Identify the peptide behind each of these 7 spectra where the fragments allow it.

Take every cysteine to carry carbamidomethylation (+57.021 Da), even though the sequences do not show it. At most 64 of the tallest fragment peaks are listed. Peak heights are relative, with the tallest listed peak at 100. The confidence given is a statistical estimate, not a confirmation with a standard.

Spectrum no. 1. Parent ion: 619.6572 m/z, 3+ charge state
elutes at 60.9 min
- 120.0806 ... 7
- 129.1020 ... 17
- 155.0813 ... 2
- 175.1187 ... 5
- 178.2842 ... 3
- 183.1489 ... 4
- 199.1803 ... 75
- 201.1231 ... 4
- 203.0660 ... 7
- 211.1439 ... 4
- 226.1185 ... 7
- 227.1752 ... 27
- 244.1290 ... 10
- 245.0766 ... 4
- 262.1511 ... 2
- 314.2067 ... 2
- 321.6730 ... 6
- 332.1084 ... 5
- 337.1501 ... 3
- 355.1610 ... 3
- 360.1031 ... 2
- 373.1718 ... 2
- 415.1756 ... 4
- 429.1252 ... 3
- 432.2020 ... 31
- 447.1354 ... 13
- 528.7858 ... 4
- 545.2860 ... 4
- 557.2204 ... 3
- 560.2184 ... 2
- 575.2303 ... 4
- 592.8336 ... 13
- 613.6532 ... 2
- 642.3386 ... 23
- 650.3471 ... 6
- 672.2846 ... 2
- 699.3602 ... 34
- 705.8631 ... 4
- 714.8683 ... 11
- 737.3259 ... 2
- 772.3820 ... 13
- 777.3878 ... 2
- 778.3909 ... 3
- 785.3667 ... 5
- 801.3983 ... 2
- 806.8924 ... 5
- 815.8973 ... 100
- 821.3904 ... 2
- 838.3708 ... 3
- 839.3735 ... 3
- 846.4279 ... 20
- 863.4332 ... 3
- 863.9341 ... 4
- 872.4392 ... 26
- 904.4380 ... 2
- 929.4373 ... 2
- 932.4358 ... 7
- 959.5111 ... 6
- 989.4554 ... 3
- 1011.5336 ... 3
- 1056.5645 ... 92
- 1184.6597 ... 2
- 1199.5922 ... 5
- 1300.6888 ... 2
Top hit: ILSDEDKPLFGPLPCR [confident]
PTMs: only the fixed ones; Protein: E3 ubiquitin-protein ligase UBR2 (UBR2, Q8IWV8); Position in protein: 1346-1361; Neutral mass: 1855.950 Da
Marked peaks:
120.0806: imm F
155.0813: internal-GP
175.1187: y1
183.1489: internal-PL-CO
199.1803: a2
201.1231: internal-LS
203.0660: internal-SD
211.1439: internal-PL
227.1752: b2
244.1290: internal-DK
245.0766: internal-DE
314.2067: b3
321.6730: y5 2+
332.1084: internal-SDE
355.1610: internal-EDK-H2O
360.1031: internal-DED
373.1718: internal-EDK
415.1756: y3-NH3
432.2020: y3
447.1354: internal-SDED
528.7858: y9 2+
545.2860: y4
592.8336: y10 2+
613.6532: precursor-H2O 3+
642.3386: y5
650.3471: y11 2+
699.3602: y6
705.8631: y12-H2O 2+
714.8683: y12 2+
772.3820: y13 2+
801.3983: b7
806.8924: y14-H2O 2+
815.8973: y14 2+
846.4279: y7
863.4332: y15-H2O 2+
863.9341: y15-NH3 2+
872.4392: y15 2+
959.5111: y8
1011.5336: b9
1056.5645: y9
1184.6597: y10

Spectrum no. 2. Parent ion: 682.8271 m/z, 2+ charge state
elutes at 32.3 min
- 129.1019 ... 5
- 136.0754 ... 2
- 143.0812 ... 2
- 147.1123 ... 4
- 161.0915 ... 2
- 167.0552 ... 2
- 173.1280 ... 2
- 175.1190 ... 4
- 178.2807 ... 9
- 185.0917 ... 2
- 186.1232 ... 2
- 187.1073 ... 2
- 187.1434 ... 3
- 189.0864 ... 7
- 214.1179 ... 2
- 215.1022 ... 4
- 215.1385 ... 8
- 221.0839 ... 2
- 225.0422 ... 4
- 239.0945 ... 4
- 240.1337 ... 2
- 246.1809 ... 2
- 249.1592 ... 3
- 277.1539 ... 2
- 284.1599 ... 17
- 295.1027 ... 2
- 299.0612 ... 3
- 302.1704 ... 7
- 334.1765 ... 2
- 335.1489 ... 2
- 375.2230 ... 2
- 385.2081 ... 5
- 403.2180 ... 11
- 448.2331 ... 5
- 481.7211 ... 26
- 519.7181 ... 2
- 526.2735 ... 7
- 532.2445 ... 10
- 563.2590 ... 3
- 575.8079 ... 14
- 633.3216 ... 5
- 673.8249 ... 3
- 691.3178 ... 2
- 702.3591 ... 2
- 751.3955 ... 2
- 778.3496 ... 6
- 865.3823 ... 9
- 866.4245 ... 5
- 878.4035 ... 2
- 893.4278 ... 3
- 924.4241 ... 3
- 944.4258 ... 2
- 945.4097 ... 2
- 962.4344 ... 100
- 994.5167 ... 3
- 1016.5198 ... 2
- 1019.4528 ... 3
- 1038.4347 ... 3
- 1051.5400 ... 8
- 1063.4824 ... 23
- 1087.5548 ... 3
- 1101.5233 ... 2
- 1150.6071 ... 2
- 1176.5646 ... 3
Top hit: TSITPSSQDICR [confident]
PTMs: only the fixed ones; Protein: E3 ubiquitin-protein ligase MARCHF8 (MARCHF8, Q5T0T0); Position in protein: 70-81; Neutral mass: 1363.640 Da
Marked peaks:
161.0915: a2
175.1190: y1
185.0917: internal-PS
187.1434: internal-IT-CO
189.0864: b2
215.1385: internal-IT
284.1599: b3-H2O
302.1704: b3
335.1489: y2
375.2230: a4
385.2081: b4-H2O
403.2180: b4
448.2331: y3
481.7211: y8 2+
532.2445: y9 2+
563.2590: y4
673.8249: precursor-H2O 2+
691.3178: y5
778.3496: y6
865.3823: y7
944.4258: y8-H2O
945.4097: y8-NH3
962.4344: y8
1063.4824: y9
1176.5646: y10

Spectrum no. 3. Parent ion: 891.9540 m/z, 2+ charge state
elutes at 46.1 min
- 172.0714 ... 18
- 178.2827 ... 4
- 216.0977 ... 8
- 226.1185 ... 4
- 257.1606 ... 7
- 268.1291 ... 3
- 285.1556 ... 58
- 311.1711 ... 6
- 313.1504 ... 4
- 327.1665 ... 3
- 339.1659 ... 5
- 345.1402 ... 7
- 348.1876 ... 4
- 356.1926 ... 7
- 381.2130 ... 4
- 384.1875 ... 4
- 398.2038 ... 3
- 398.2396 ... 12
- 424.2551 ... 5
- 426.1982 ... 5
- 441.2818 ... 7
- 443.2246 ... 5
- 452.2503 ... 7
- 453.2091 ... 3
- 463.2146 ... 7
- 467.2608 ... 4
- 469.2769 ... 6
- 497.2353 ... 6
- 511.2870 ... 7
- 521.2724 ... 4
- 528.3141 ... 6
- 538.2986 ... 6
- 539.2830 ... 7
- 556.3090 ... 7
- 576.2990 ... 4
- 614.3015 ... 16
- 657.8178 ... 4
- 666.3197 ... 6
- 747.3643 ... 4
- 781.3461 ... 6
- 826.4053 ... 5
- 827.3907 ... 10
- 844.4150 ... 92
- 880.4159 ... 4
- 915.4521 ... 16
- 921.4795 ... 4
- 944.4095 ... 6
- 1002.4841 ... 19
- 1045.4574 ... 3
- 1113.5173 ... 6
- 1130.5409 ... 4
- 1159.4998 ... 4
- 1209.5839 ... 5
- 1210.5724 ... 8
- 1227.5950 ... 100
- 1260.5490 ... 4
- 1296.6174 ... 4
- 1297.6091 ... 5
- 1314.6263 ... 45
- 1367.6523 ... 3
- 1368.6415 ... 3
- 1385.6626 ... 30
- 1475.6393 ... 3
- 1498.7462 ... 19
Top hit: NGILASPQSAPGNLDNSK [confident]
PTMs: none; Neutral mass: 1781.893 Da
Marked peaks:
172.0714: b2
216.0977: internal-QS
226.1185: internal-PQ
257.1606: a3
268.1291: b3-NH3
285.1556: b3
313.1504: internal-SPQ
348.1876: y3
381.2130: b4-NH3
384.1875: internal-ASPQ
398.2396: b4
441.2818: a5
452.2503: b5-NH3
463.2146: y4
469.2769: b5
497.2353: internal-PGNLD
528.3141: a6
538.2986: b6-H2O
539.2830: b6-NH3
556.3090: b6
576.2990: y5
614.3015: y12 2+
657.8178: y13 2+
747.3643: y7
826.4053: y8-H2O
827.3907: y8-NH3
844.4150: y8
915.4521: y9
921.4795: b10-H2O
1002.4841: y10
1113.5173: y11-NH3
1130.5409: y11
1209.5839: y12-H2O
1210.5724: y12-NH3
1227.5950: y12
1296.6174: y13-H2O
1297.6091: y13-NH3
1314.6263: y13
1367.6523: y14-H2O
1368.6415: y14-NH3
1385.6626: y14
1498.7462: y15

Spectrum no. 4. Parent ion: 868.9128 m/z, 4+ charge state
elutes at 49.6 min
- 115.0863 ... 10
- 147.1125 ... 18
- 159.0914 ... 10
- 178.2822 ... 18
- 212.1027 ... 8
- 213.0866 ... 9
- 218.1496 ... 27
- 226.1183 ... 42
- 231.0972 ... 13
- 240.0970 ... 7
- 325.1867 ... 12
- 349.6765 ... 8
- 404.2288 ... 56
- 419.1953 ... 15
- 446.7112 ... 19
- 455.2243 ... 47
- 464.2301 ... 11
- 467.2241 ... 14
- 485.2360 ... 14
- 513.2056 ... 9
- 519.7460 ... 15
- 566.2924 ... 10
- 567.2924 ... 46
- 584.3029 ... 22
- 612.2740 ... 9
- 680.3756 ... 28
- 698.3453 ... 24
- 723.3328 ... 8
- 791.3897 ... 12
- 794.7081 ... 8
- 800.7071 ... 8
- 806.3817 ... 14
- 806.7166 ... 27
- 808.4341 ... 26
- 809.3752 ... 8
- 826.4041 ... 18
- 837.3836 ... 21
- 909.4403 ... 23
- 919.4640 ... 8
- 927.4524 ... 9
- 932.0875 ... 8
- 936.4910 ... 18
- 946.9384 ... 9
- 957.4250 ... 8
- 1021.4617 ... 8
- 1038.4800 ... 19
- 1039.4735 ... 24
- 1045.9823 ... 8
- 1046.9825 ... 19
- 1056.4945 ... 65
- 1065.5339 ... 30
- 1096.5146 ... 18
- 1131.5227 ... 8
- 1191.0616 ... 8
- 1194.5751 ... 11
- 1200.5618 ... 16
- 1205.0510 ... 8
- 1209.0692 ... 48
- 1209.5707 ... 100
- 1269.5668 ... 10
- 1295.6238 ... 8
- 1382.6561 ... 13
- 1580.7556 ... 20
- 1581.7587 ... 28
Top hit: VPNSSVNQTEPQVSSSHNPTSTEEQQLYWAK [likely]; PVNSSVNQTEPQVSSSHNPTSTEEQQLYWAK [unlikely]
The peaks leave doubt about the order of one residue pair.
Neutral mass: 3471.622 Da
Marked peaks for the first candidate:
147.1125: y1
159.0914: imm W
212.1027: internal-PN
213.0866: internal-TE-H2O
218.1496: y2
226.1183: internal-PQ
231.0972: internal-TE
325.1867: internal-PQV
404.2288: y3
467.2241: b5-H2O
485.2360: b5
566.2924: b6-H2O
567.2924: y4
584.3029: b6
680.3756: y5
698.3453: b7
806.3817: y21 3+
806.7166: y21 3+ isotope
808.4341: y6
809.3752: b8-NH3
826.4041: b8
909.4403: b9-H2O
919.4640: y7-NH3
927.4524: b9
936.4910: y7
946.9384: b18 2+
1038.4800: b10-H2O
1039.4735: b10-NH3
1045.9823: b20 2+
1046.9825: y18 2+
1056.4945: b10
1065.5339: y8
1096.5146: y19 2+
1131.5227: b22-NH3 2+
1194.5751: y9
1200.5618: y21-NH3 2+
1209.0692: y21 2+
1209.5707: y21 2+ isotope
1295.6238: y10
1382.6561: y11
1580.7556: y13
1581.7587: y13 isotope

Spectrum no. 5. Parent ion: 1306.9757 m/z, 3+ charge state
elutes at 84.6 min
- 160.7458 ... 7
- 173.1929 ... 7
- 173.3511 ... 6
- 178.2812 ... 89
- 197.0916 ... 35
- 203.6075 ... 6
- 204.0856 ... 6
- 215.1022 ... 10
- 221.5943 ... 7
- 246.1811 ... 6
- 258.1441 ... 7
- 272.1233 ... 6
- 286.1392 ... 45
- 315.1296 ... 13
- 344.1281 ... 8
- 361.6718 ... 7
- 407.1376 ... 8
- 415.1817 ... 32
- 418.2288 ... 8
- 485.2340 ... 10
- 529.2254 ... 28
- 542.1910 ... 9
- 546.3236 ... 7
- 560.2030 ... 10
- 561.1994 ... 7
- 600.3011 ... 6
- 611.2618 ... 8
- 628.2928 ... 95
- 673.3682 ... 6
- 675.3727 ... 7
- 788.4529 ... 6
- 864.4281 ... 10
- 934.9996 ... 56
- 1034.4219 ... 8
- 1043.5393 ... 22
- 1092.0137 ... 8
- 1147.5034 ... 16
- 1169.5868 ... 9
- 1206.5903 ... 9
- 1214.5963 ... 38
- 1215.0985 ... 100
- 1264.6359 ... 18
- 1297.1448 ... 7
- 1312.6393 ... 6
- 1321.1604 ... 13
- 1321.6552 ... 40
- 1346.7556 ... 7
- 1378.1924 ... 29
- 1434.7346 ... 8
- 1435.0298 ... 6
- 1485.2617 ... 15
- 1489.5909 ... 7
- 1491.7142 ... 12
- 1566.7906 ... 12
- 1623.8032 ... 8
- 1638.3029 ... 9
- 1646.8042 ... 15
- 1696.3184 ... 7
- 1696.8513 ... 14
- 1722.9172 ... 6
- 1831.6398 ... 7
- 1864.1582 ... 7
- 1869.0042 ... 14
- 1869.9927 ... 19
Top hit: [+42.0106]-TAAENVCYTLINVPMDSEPPSEISLKNDLEKGDVK [probable]
PTMs: acetylation on the N-terminus; Protein: Coatomer subunit beta (COPB1, P53618); Position in protein: 2-36; Neutral mass: 3917.905 Da
Marked peaks:
197.0916: b2-H2O
215.1022: b2
246.1811: y2
258.1441: a3
272.1233: internal-AAE
286.1392: b3
315.1296: internal-AEN
344.1281: internal-PMD
415.1817: b4
418.2288: y4
529.2254: b5
546.3236: y5
560.2030: internal-PMDSE
600.3011: a6
611.2618: b6-NH3
628.2928: b6
673.3682: y12 2+
675.3727: y6
788.4529: y7
934.9996: y17 2+
1034.4219: b9-H2O
1147.5034: b10-H2O
1214.5963: y22 2+
1215.0985: y22 2+ isotope
1312.6393: y24-NH3 2+
1321.1604: y24 2+
1491.7142: b13
1869.0042: y17
1869.9927: y17 isotope

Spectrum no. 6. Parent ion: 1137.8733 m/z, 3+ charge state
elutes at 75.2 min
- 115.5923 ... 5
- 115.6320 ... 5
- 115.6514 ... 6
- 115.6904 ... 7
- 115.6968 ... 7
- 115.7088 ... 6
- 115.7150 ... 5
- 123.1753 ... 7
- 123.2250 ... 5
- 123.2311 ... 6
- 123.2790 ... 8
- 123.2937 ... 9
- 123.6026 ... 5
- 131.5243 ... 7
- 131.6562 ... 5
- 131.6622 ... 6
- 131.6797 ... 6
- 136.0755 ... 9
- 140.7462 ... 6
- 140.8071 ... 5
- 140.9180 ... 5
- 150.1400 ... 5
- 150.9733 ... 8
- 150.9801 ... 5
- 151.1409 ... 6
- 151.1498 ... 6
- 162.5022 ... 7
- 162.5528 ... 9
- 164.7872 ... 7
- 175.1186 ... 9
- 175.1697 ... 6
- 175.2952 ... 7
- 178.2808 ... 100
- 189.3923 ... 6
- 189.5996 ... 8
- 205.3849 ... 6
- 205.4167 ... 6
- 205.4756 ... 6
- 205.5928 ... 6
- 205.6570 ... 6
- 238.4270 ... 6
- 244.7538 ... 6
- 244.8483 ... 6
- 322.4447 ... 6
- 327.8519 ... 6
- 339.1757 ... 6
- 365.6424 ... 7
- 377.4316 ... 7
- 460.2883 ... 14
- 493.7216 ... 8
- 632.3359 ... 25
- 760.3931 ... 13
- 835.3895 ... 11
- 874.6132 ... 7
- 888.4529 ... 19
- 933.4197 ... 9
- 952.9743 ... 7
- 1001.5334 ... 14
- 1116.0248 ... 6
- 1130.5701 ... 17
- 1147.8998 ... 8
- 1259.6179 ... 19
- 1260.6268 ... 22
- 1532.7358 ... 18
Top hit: ITYNEDVLSKDAGECAICLEELQQGDTIAR [probable]
PTMs: only the fixed ones; Protein: E3 ubiquitin-protein ligase ZNRF2 (ZNRF2, Q8NHG8); Position in protein: 185-214; Neutral mass: 3410.598 Da
Marked peaks:
136.0755: imm Y
175.1186: y1
460.2883: y4
632.3359: y6
760.3931: y7
835.3895: b7
888.4529: y8
1001.5334: y9
1130.5701: y10
1259.6179: y11
1260.6268: y11 isotope
1532.7358: y13

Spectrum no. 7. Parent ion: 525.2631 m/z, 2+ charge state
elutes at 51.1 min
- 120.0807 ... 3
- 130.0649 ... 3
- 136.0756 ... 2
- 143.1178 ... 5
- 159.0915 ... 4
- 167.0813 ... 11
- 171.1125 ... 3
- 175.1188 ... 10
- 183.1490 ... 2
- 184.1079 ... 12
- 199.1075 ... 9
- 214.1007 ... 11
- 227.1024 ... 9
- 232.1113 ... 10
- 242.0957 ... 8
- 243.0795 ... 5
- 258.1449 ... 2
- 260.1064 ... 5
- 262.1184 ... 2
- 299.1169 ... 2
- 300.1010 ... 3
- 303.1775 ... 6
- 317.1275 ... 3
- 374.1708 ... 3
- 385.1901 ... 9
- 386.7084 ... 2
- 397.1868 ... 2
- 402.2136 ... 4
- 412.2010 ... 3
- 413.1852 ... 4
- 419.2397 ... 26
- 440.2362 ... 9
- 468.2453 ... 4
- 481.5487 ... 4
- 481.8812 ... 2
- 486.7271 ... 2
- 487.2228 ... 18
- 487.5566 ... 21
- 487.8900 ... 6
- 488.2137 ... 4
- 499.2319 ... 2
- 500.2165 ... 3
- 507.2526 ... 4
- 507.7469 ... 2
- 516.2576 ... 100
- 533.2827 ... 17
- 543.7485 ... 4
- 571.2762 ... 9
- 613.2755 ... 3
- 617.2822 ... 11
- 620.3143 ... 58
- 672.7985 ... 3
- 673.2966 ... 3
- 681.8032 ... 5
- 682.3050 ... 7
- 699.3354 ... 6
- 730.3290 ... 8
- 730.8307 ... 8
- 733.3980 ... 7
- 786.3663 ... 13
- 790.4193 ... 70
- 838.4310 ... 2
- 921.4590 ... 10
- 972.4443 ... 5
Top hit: QMGLSNPFR [confident]
PTMs: none; Protein: Pleckstrin homology domain-containing family M member 1 (PLEKHM1, Q9Y4G2); Position in protein: 525-533; Neutral mass: 1048.512 Da
Marked peaks:
120.0807: imm F
143.1178: internal-GL-CO
171.1125: internal-GL
175.1188: y1
232.1113: a2
242.0957: b2-H2O
243.0795: b2-NH3
258.1449: internal-GLS
260.1064: b2
299.1169: b3-H2O
300.1010: b3-NH3
317.1275: b3
386.7084: y7-H2O 2+
402.2136: y3-NH3
412.2010: b4-H2O
413.1852: b4-NH3
419.2397: y3
499.2319: b5-H2O
500.2165: b5-NH3
516.2576: precursor-H2O 2+
533.2827: y4
613.2755: b6-H2O
620.3143: y5
733.3980: y6
790.4193: y7
921.4590: y8

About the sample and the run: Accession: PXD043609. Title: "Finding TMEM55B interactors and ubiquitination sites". Material from Homo sapiens was analysed. Conditions of this sample: strain: U2OS; material: cells; genotype: overexpression of TMEM55B-GFP; extract: GFP immunoprecipitation, gel bands. For digestion, trypsin was used. Instrument and fragmentation method: Orbitrap Fusion Lumos, HCD.